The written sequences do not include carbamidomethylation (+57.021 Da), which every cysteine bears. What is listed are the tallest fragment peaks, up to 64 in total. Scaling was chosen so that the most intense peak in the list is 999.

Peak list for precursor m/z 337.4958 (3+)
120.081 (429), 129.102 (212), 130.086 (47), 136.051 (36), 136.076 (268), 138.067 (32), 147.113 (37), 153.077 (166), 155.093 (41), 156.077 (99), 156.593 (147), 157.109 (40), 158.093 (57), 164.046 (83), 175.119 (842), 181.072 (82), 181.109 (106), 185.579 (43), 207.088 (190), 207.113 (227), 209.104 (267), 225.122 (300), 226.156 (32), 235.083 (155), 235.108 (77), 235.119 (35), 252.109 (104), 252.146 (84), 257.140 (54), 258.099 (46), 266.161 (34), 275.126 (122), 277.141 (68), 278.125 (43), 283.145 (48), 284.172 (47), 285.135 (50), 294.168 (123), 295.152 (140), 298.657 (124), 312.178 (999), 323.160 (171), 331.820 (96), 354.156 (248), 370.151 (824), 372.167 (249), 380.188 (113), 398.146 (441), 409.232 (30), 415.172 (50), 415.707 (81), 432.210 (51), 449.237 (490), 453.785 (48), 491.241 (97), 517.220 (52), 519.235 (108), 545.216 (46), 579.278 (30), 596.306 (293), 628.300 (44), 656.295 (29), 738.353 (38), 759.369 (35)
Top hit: (carb)-HAYFHHR [99%]
Modifications: carbamylation on the N-terminus
Formula: C46H59N17O10
Calculated mass: 1009.4631 Da
Mass error: +2.5 ppm
Explained intensity: 58%
Bonds covered: 6 of 6
Neutral mass: 1009.466 Da
Stretches of unproven order: none
Assigned peaks: {"imm F": 120.08, "imm Y": 136.08, "a1": 153.08, "y2^2": 156.59, "y1-H2O": 157.11, "y1-NH3": 158.09, "y1": 175.12, "b1": 181.07, "internal-AY-CO": 207.11, "y3^2": 225.12, "internal-AY": 235.11, "b2": 252.11, "internal-FH-CO": 257.14, "internal-HH": 275.13, "internal-FH": 285.14, "y2-H2O": 294.17, "y2-NH3": 295.15, "y4^2": 298.66, "y2": 312.18, "p-NH3^3": 331.82, "y5^2": 380.19, "b3": 415.17, "y6^2": 415.71, "y3-NH3": 432.21, "y3": 449.24, "internal-AYFH": 519.24, "y4-NH3": 579.28, "y4": 596.31, "y5": 759.37}

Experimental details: Sample origin: Homo sapiens. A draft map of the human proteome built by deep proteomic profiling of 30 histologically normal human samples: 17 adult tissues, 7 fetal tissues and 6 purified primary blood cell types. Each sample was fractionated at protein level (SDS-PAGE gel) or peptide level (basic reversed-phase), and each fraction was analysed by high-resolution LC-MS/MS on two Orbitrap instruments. The sample: clinical group: histologically normal; time: adult; material: natural killer cells; extract: basic reversed-phase peptide fractionation; method: basic reversed-phase fractionation, LTQ Orbitrap Elite; fraction: 25. Fragmentation type: HCD.